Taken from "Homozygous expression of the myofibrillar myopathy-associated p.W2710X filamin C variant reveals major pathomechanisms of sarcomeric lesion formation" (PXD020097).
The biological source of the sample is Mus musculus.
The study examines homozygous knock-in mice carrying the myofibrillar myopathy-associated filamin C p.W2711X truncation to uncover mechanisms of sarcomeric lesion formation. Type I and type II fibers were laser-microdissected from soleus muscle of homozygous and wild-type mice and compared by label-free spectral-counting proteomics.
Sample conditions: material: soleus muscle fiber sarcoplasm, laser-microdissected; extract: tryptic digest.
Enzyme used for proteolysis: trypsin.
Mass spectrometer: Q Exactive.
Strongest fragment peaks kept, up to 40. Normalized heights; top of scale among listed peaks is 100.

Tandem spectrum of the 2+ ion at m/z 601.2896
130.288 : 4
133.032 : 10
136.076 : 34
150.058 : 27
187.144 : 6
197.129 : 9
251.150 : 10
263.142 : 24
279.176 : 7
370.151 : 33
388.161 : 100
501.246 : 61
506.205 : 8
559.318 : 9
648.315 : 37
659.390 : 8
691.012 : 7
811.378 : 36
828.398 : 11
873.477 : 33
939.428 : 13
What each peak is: y1 +M = 150.058, y2 +I = 263.142, b3 +SYH = 388.161, b4 +I = 501.246, b5 +F = 648.315, b6 +Y = 811.378, b7 +Q = 939.428, b3-H2O = 370.151, HI internal = 251.150, immonium Y = 136.076
Likeliest peptide: SYHIFYQIM
Conf.: firm
Molecular formula: C58H80N12O14S
Monoisotopic mass: 1200.5638 Da
Share of listed intensity explained: 77%
Bonds covered: 6 of 8
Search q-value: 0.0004
Precursor neutral mass: 1200.565 Da
Cleavage: one end was not made by the enzyme